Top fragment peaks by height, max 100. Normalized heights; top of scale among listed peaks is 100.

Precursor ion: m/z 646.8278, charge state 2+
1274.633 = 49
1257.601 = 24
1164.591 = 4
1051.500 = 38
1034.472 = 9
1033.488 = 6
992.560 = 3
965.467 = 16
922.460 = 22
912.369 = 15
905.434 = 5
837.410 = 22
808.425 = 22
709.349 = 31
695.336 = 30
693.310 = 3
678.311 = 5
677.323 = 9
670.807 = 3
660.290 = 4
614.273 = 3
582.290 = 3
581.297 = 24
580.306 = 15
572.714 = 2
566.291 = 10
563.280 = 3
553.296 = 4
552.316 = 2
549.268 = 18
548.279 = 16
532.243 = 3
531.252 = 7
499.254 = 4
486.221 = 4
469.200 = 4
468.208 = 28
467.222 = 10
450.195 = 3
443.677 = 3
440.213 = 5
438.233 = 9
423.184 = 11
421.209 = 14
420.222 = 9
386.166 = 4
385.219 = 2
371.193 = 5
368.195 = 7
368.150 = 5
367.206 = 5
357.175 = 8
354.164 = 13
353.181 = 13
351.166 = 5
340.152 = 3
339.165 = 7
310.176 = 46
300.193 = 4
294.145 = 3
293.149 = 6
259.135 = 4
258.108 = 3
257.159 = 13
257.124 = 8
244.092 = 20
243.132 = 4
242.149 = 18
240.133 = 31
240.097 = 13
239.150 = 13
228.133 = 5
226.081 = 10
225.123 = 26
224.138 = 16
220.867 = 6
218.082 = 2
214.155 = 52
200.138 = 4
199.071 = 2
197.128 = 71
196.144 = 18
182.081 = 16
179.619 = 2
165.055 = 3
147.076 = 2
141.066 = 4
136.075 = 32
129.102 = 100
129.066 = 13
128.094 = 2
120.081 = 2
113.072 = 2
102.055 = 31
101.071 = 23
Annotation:
ion	m/z
a2+	214.155
y2+	310.176
y8+	1051.500
imm(Y)	136.075
imm(E)	102.055
b6-H2O+	709.349
y5+	695.336
b4-NH3+	468.208
b2-NH3+	225.123
b5-NH3+	581.297
a1+	101.071
y6+	808.425
b7-H2O+	837.410
y7+	922.460
int. EN	244.092
b2+	242.149
y4-NH3+	549.268
y1+	182.081
b2-H2O+	224.138
b8-H2O+	965.467
y4-H2O+	548.279
b5-H2O+	580.306
y3-NH3+	421.209
int. QK	257.159
int. EQ-H2O	240.097
b3-H2O+	353.181
b3-NH3+	354.164
b4-H2O+	467.222
int. EN-H2O	226.081
y4+	566.291
y3-H2O+	420.222
y8-NH3+	1034.472
y5-H2O+	677.323
y3+	438.233
int. LEN	357.175
int. QQ	257.124
y5-H2O++	339.165
y8-H2O+	1033.488
y2-NH3+	293.149
y7-NH3+	905.434
y5-NH3+	678.311
int. NL	228.133
b3+	371.193
int. ENLE	486.221
int. EQQ	386.166
int. LE	243.132
y9+	1164.591
int. LEQQ	499.254
int. NL-CO	200.138
int. EQ	258.108
int. QQK	385.219
Peptide matches:
1) QLENLEQQKY | confident
Modifications: none | Formula: C56H89N15O20 | Calculated mass: 1291.6408 Da | Intensity explained: 63% | Backbone bonds with an ion: 9 of 9 | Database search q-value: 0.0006 | From protein: V-type proton ATPase subunit H (ATP6V1H, Q9UI12) | Protein positions: 317-326 | Species: Homo sapiens | Precursor neutral mass: 1291.641 Da

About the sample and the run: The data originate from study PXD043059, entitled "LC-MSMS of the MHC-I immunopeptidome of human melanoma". Sample source (organism): Homo sapiens. The peptides were not produced by a protease digestion step. Instrument = orbitrap.